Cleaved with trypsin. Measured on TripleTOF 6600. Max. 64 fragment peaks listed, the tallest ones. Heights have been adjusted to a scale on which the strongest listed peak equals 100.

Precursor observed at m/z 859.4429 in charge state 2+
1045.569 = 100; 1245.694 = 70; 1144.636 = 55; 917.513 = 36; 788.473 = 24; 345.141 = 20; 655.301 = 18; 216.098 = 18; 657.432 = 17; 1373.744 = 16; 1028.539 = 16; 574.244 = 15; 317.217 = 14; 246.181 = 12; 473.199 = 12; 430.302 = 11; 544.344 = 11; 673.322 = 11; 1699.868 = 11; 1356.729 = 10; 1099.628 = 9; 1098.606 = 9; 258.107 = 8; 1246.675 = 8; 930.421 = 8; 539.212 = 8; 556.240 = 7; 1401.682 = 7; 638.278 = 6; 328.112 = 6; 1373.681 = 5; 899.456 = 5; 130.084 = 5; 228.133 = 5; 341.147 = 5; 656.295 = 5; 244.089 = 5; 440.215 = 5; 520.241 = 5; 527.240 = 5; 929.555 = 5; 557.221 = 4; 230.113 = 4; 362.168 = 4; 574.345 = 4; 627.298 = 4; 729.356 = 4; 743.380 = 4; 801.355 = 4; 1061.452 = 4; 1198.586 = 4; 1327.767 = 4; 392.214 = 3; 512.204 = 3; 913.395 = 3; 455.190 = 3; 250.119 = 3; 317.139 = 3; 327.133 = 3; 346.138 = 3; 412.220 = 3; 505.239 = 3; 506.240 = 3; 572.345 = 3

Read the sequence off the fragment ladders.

The precursor sits at m/z 859.4429 with charge 2+, so the neutral mass is 1716.871 Da.

Starting from water plus a proton (19.018), the y series reads from the C-terminus:
y2 246.181: +227.163 = a gap that could be K + V
y3 317.217: +71.036 = A
y4 430.302: +113.085 = L/I
y5 544.344: +114.042 = N
y6 657.432: +113.088 = L/I
y7 788.473: +131.041 = M
y8 917.513: +129.040 = E
y9 1045.569: +128.056 = Q
y10 1144.636: +99.067 = V
y11 1245.694: +101.058 = T
y12 1373.744: +128.050 = Q
MH+ - last y ion: 344.13 = residues not identified by this step

b series, reading in from the N-terminus, initial value a proton (1.007):
b2 216.098: +215.091 = a gap that could be N + T, or Q + S
b3 345.141: +129.043 = E
b4 473.199: +128.058 = Q
b5 574.244: +101.045 = T
b6 673.322: +99.078 = V
b8 930.421: +257.099 = a gap that could be A + W, or C(+57.02) + P, or E + Q
b9 1061.452: +131.031 = M
b? 1401.682: +340.230 = residues not identified by this step
Whole peptide (MH+, less water) minus the last b ion: 298.19 = residues not identified by this step

So far the sequence reads (215.091 Da)EQTVQEMLNLA(227.163 Da), with masses in place of the unread parts. L is written for L/I.

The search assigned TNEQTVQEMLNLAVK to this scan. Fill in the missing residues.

TN accounts for the 215.091 gap (calc. 215.091).
VK accounts for the 227.163 gap (calc. 227.163).
Peptide mass: 1716.872 Da (calculated).

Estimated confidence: 99%
Assignments:
1045.569  y9+
1245.694  y11+
1144.636  y10+
917.513  y8+
788.473  y7+
345.141  b3+
655.301  b6-H2O+
216.098  b2+
657.432  y6+
1373.744  y12+
1028.539  y9-NH3+
574.244  b5+
317.217  y3+
246.181  y2+
473.199  b4+
430.302  y4+
544.344  y5+
673.322  b6+
1356.729  y12-NH3+
258.107  internal EQ
930.421  b8+
556.240  b5-H2O+
1401.682  b12+
328.112  b3-NH3+
1373.681  a12+
130.084  y1-NH3+
228.133  internal VQ
656.295  b6-NH3+
557.221  b5-NH3+
230.113  internal QT
743.380  y13-NH3++
1061.452  b9+
913.395  b8-NH3+
455.190  b4-H2O+
327.133  b3-H2O+